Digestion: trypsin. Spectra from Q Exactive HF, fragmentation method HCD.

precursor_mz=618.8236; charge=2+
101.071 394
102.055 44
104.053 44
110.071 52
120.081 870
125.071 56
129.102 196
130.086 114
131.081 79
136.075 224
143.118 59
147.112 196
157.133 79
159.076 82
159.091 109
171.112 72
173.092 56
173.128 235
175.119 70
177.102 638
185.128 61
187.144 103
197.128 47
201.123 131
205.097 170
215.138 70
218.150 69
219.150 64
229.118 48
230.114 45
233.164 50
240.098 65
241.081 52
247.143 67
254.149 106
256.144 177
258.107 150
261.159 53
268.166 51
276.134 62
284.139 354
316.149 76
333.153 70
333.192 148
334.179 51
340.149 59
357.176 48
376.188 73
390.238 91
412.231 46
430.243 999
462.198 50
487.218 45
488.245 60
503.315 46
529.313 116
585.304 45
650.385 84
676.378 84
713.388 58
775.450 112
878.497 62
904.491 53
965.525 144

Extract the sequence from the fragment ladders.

Precursor m/z 618.8236 at 2+ works out to 1235.633 Da neutral mass.

From the C-terminus, the y series, with water plus one proton (19.018) as its origin:
y1 147.112: +128.094 = K
y2 333.192: +186.080 = W
y3 430.243: +97.051 = P
y4 529.313: +99.070 = V
y5 676.378: +147.065 = F
y6 775.450: +99.072 = V
y7 904.491: +129.041 = E
Intact peptide (MH+) less the final y ion: 332.15 = unidentified residues

b ions: N-terminus first, starting mass one proton (1.007):
b2 205.097: +204.090 = a gap (could be F + G, in either order)
b3 333.153: +128.056 = Q
b4 462.198: +129.045 = E

These steps get as far as [204.090 Da]QEVFVPWK, leaving the gaps open.

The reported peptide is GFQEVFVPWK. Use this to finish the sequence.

Gap 204.090 -> GF (204.090)
Calculated mass 1235.634 Da; observed 1235.633 Da.

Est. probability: 99%
Assignments: 101.071 [imm Q] | 102.055 [imm E] | 120.081 [imm F] | 129.102 [y1-H2O] | 130.086 [y1-NH3] | 147.112 [y1] | 159.091 [imm W] | 177.102 [a2] | 197.128 [VP internal] | 201.123 [EV-CO internal] | 205.097 [b2] | 219.150 [VF-CO internal] | 229.118 [EV internal] | 230.114 [QE-CO internal] | 240.098 [QE-H2O internal] | 247.143 [VF internal] | 256.144 [PW-CO internal] | 258.107 [QE internal] | 276.134 [FQ internal] | 284.139 [PW internal] | 333.153 [b3] | 333.192 [y2] | 357.176 [QEV internal] | 376.188 [EVF internal] | 412.231 [y3-H2O] | 430.243 [y3] | 462.198 [b4] | 529.313 [y4] | 676.378 [y5] | 775.450 [y6] | 904.491 [y7]